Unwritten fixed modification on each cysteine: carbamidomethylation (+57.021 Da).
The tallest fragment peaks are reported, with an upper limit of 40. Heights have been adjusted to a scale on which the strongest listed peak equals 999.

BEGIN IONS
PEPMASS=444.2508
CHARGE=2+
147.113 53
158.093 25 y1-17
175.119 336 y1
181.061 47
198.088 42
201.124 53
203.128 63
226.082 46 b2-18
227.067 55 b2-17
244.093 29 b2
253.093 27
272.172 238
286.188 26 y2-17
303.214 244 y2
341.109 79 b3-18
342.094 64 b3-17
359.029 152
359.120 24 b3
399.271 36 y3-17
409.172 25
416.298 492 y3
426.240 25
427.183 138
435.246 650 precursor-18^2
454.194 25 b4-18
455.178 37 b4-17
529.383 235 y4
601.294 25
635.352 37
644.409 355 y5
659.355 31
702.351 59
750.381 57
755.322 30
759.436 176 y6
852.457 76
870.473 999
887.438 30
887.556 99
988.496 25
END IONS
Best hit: QDDILKR
Confidence: 99%
Also possible: none in contention
Modifications: none
Formula: C37H66N12O13
Mass error: -0.2 ppm
Species: Mus musculus
Observed mass: 886.487 Da
Residues whose order the peaks leave open: none

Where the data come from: Sample from Mus musculus. Recorded for this sample: material: RNA pull-down eluate from differentiated neuronal cell lysate; extract: desthiobiotinylated RNA affinity purification. The peptides come from proteins digested with trypsin. Acquired on Q Exactive HF. Multiply charged fragments may be listed at their singly charged m/z, since the data were charge-deconvoluted.